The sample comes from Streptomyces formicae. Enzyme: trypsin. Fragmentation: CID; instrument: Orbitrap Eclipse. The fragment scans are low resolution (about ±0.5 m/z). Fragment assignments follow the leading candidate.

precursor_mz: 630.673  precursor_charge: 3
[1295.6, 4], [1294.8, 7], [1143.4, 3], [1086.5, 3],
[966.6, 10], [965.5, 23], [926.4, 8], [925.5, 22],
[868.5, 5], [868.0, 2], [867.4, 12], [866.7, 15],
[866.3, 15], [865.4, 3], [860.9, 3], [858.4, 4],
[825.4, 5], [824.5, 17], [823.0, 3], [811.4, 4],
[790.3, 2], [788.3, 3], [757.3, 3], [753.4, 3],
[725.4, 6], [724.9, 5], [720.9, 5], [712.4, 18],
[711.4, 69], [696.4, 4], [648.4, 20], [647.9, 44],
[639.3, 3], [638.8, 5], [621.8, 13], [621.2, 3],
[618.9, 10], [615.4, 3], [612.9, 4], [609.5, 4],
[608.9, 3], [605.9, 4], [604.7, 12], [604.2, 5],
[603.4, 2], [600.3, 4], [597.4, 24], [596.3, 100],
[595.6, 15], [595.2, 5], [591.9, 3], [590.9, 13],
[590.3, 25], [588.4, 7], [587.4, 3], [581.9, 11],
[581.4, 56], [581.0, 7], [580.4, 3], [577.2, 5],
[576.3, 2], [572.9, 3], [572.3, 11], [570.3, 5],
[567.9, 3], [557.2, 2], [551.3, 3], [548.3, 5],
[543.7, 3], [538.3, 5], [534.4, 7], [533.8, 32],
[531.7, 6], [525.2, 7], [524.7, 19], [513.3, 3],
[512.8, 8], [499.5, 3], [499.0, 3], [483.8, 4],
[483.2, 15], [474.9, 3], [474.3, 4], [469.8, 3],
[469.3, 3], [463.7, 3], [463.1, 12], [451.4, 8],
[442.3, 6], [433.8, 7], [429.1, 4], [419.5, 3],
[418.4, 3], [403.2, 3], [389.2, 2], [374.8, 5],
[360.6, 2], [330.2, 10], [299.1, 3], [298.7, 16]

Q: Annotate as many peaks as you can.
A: [(442.3, "y4"), (596.3, "y6 +PG"), (298.7, "y6^2"), (711.4, "y7 +D"), (824.5, "y8 +L"), (925.5, "y9 +T"), (463.1, "y9^2"), (512.8, "y10^2 +V"), (538.3, "b5"), (639.3, "b6 +T"), (753.4, "b8 +GG"), (866.3, "b9 +L"), (433.8, "b9^2"), (965.5, "b10 +V"), (483.2, "b10^2"), (533.8, "b11^2 +T"), (590.3, "b12^2 +L"), (1294.8, "b13 +D"), (647.9, "b13^2"), (724.9, "b15^2 +PG"), (823.0, "b17^2 +PV"), (524.7, "b11-H2O^2"), (581.4, "b12-H2O^2"), (597.4, "y6+i"), (825.4, "y8+i"), (926.4, "y9+i"), (966.6, "b10+i"), (1295.6, "b13+i")]

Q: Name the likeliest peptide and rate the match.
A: IHDTATGGLVTLDPGPVAR
Match confidence: 99%
Other possibilities: none in contention

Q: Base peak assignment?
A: m/z 596.3 is identified as y6, representing the last 6 residues (PGPVAR), charge 1+.

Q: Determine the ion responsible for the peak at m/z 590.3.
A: The ion b12^2 gives the peak at m/z 590.3; it corresponds to the first 12 residues (IHDTATGGLVTL), charge 2+.

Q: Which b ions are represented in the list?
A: b5, b6, b8, b9, b10, b11, b12, b13, b15 and b17.